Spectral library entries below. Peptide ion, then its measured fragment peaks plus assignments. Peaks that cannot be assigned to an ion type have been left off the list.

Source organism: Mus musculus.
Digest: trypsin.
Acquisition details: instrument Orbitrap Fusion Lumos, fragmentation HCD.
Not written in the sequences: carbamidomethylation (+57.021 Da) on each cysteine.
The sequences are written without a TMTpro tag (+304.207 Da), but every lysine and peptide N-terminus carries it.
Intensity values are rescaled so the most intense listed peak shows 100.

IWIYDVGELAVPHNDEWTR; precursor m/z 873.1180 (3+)
110.07 17 imm. H
136.08 26 imm. Y
159.09 5 imm. W
175.12 5 y1
187.07 7 int. GE
187.11 5 int. DV-CO
207.12 7 int. PH-CO
215.10 6 int. DV
235.12 17 int. PH
279.10 19 int. YD
305.21 9 tag ion
371.19 4 int. GELA
390.30 6 a1
392.18 7 int. IYD
418.30 33 b1
462.25 8 y3
470.70 5 y7-NH3++
479.21 13 y7++
496.18 5 int. HNDE
527.74 13 y8++
591.29 18 y4
604.38 31 b2
717.46 57 b3
803.33 6 y6-NH3
820.36 22 y6
880.53 18 b4
957.41 12 y7
995.55 76 b5
1054.47 100 y8
1094.61 13 b6
1136.52 6 y9-NH3
1151.65 6 b7
1153.54 13 y9
1224.57 13 y10
1280.69 22 b8
1523.72 6 y13
Confidence: 99%